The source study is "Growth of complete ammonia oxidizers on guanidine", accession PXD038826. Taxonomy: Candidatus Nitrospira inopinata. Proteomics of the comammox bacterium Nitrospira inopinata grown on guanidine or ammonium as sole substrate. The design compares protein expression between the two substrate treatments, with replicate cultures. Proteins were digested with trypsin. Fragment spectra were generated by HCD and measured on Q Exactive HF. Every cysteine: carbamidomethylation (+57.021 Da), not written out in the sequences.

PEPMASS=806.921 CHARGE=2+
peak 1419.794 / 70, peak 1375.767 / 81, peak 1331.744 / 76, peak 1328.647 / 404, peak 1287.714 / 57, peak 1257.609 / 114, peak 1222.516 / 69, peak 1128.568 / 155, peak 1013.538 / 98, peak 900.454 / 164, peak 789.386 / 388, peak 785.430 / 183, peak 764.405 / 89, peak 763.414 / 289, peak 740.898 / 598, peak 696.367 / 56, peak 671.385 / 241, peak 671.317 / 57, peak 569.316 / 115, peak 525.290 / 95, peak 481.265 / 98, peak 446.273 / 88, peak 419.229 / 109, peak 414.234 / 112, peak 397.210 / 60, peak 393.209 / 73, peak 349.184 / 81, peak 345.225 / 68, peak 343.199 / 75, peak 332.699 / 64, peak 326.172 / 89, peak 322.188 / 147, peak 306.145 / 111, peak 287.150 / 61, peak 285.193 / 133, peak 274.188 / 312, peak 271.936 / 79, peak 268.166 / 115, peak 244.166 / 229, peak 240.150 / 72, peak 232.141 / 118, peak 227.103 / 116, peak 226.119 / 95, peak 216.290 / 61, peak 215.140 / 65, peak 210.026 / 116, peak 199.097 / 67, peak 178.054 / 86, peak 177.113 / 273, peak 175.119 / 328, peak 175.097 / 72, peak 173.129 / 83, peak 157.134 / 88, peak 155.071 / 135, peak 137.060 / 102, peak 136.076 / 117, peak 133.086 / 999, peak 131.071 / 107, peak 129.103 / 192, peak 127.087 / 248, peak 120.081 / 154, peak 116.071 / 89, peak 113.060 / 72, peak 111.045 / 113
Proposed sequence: LK[Carbamyl]AEDLDNPQTLGR (low, 60%); else [Carbamyl]-LKAEDLDNPQTLGR (very low, 25%)
Neutral mass: 1611.827 Da
Identified fragments (best match):
175.12 → y1
232.14 → y2
345.23 → y3
446.27 → y4
671.39 → y6
785.43 → y7
900.45 → y8
1013.54 → y9
1128.57 → y10
1257.61 → y11
1328.65 → y12
285.19 → b2
268.17 → b2-NH3
343.20 → int. QTL